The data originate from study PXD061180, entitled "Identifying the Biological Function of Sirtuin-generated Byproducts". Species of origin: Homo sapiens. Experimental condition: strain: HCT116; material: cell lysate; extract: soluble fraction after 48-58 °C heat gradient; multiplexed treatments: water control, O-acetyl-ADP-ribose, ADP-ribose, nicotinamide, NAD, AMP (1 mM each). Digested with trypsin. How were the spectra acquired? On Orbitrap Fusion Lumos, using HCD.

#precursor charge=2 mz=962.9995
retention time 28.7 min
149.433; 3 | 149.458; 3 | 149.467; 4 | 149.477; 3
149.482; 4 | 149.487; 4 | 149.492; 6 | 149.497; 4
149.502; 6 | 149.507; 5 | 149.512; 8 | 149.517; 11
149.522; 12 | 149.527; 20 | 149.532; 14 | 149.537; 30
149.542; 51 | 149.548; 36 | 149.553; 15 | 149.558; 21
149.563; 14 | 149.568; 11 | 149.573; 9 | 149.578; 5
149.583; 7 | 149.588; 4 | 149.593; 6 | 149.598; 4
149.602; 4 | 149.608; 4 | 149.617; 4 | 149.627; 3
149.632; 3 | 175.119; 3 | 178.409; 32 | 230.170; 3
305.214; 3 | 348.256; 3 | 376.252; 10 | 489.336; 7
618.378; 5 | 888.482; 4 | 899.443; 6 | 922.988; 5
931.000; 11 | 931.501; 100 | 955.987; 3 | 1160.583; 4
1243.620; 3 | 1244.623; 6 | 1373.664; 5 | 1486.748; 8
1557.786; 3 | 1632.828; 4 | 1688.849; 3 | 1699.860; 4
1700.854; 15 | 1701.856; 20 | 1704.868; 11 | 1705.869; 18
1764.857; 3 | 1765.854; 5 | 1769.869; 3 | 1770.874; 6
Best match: [TMTpro]-ALEM[Oxidation]SC[Carbamidomethyl]AIQNQLAR (confidence 90%)
Formula: C73[13C]7H138N22[15N]2O26S2; Monoisotopic mass: 1923.9831 Da; Precursor error: +0.7 ppm; Intensity explained: 7%; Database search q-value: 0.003
Interpreted peaks: {"y1": 175.12, "intact tag": 305.21, "a1": 348.26, "b1": 376.25, "b2": 489.34, "b3": 618.38, "prec-CH4SO 2+": 931.00, "y10": 1160.58, "y11-CH4SO": 1243.62}